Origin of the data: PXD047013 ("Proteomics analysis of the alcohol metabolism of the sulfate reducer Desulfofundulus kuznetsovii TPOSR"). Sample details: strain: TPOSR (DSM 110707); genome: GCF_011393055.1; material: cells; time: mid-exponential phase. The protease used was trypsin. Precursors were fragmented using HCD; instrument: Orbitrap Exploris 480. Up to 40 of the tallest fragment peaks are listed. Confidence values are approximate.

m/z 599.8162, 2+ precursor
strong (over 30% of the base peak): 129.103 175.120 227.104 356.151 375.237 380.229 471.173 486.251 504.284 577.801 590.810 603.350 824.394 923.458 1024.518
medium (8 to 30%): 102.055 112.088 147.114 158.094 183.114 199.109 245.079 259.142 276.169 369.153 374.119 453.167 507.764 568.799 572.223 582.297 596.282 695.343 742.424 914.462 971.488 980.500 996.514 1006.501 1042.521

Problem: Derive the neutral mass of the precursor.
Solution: 1197.618 Da. Working: subtract the proton mass 1.00728 from the m/z, then multiply by 2.

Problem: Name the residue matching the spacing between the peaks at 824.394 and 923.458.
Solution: The observed gap, 99.064, agrees with the residue mass of valine (V), 99.068.

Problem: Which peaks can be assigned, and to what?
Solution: 175.120: y1 +R, 276.169: y2 +T, 375.237: y3 +V, 504.284: y4 +E, 603.350: y5 +V, 380.229: y6(2+) +R, 596.282: b6, 824.394: b8 +VE, 923.458: b9 +V, 1024.518: b10 +T, 158.094: y1-NH3, 259.142: y2-NH3, 742.424: y6-NH3, 971.488: y9-NH3, 486.251: y9-NH3(2+), 1006.501: b10-H2O, 183.114: a2, 996.514: a10, 590.810: p-H2O(2+), 102.055: imm. E, 112.088: imm. R-NH3

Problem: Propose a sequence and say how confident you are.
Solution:
1. [-17.0265]-QVGGDRVEVTR	99%

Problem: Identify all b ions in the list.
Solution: b6, b8, b9 and b10.